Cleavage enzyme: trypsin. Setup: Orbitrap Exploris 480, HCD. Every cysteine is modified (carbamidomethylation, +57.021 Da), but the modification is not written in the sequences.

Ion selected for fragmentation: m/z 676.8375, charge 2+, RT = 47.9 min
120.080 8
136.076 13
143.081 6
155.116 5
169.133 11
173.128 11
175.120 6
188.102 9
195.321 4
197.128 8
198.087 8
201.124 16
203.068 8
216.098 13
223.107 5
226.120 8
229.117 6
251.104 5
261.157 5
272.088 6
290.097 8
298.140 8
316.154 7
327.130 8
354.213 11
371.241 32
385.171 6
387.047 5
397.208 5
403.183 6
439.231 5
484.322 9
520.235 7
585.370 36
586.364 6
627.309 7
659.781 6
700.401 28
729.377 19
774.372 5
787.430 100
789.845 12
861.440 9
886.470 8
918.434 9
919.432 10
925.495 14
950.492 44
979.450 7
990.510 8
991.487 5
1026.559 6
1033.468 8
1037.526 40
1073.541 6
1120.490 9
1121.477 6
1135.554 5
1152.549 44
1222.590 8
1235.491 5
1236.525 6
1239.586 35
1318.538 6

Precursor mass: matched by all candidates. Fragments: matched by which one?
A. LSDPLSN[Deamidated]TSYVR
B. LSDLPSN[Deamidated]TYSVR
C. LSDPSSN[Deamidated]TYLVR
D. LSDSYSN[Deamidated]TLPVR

Result: D, LSDSYSN[Deamidated]TLPVR. Ion types: b and y; matched: 6 for A, 6 for B, 6 for C and 13 for D.

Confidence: 0.99
Annotated peaks:
m/z 175.12: y1
m/z 371.24: y3
m/z 484.32: y4
m/z 585.37: y5
m/z 700.40: y6
m/z 787.43: y7
m/z 950.49: y8
m/z 1037.53: y9
m/z 1152.55: y10
m/z 1239.59: y11
m/z 201.12: b2
m/z 316.15: b3
m/z 403.18: b4
m/z 354.21: y3-NH3
m/z 298.14: b3-H2O
m/z 385.17: b4-H2O
m/z 173.13: a2
m/z 169.13: internal PV-CO
m/z 197.13: internal PV
m/z 203.07: internal SD
m/z 223.11: internal SY-CO
m/z 251.10: internal SY
m/z 272.09: internal SDS-H2O
m/z 290.10: internal SDS
m/z 136.08: imm(Y)